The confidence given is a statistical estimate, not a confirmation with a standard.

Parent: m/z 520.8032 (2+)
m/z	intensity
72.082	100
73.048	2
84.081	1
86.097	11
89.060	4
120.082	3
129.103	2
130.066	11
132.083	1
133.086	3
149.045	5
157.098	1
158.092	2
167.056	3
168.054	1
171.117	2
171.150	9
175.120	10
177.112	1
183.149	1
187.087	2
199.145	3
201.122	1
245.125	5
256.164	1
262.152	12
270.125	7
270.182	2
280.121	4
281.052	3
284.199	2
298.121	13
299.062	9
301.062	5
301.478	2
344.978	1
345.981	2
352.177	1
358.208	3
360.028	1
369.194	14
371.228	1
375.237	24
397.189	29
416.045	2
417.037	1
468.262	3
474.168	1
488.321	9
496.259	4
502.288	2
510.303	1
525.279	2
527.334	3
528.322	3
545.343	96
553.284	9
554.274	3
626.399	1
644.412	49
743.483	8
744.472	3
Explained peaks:
72.082 → immonium V
86.097 → immonium L/I
129.103 → internal-VG-CO
157.098 → internal-VG
158.092 → y1-NH3+
171.150 → internal-VV-CO
175.120 → y1+
199.145 → internal-VV
245.125 → y2-NH3+
262.152 → y2+
270.125 → a2+
270.182 → internal-VGL
284.199 → internal-GLL
298.121 → b2+
358.208 → y3-NH3+
369.194 → a3+
371.228 → internal-GLLS
375.237 → y3+
397.189 → b3+
468.262 → a4+
488.321 → y4+
496.259 → b4+
527.334 → y5-H2O+
528.322 → y5-NH3+
545.343 → y5+
553.284 → b5+
626.399 → y6-H2O+
644.412 → y6+
743.483 → y7+
Call: (pyro)-QWVVGLLSR (99%)
Molecular formula: C49H77N13O12; Calculated monoisotopic mass: 1039.5815 Da; Bonds covered: 7 of 8; Protein's organism: Homo sapiens; Order taken from the database: Q1-W2

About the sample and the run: Organism: Homo sapiens. FFPE sections deparaffinized (xylene, ethanol series), lysed/reduced/alkylated at 99°C, trypsin digested, C18 desalted; EASY-nLC 1200 C18 75 min gradient on Q Exactive HF-X, DDA, HCD. Recorded for this sample: material: kidney biopsy, formalin-fixed paraffin-embedded; clinical group: focal segmental glomerulosclerosis (children). The proteins underwent trypsin digestion. Fragmentation by HCD.